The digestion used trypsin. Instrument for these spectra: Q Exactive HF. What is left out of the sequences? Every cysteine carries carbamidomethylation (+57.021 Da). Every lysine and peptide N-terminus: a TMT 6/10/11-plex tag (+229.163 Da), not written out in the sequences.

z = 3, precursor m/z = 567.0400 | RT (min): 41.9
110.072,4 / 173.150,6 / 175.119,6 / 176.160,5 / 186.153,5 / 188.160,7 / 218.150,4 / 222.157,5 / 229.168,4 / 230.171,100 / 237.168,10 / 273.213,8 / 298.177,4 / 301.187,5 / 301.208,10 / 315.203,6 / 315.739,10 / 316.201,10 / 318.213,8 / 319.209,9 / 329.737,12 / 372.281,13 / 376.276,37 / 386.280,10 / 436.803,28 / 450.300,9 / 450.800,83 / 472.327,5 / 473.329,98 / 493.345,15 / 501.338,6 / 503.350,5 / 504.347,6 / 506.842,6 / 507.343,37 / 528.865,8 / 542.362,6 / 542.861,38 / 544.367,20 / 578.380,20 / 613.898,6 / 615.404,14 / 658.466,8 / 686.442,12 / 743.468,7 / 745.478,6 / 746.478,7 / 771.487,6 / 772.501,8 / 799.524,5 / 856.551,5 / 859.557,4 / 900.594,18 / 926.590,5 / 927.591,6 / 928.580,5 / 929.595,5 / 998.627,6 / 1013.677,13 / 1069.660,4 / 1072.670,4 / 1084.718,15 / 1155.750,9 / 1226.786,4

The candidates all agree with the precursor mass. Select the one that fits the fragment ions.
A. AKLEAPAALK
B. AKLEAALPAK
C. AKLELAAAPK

C

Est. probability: 0.90
What each peak is:
m/z 376.276: y1
m/z 473.329: y2
m/z 237.168: y2 2+
m/z 544.367: y3
m/z 615.404: y4
m/z 686.442: y5
m/z 799.524: y6
m/z 301.208: b1
m/z 658.466: b2
m/z 329.737: b2 2+
m/z 386.280: b3 2+
m/z 900.594: b4
m/z 450.800: b4 2+
m/z 1013.677: b5
m/z 507.343: b5 2+
m/z 1084.718: b6
m/z 542.861: b6 2+
m/z 1155.750: b7
m/z 578.380: b7 2+
m/z 1226.786: b8
m/z 613.898: b8 2+
m/z 273.213: a1
m/z 230.171: cleaved tag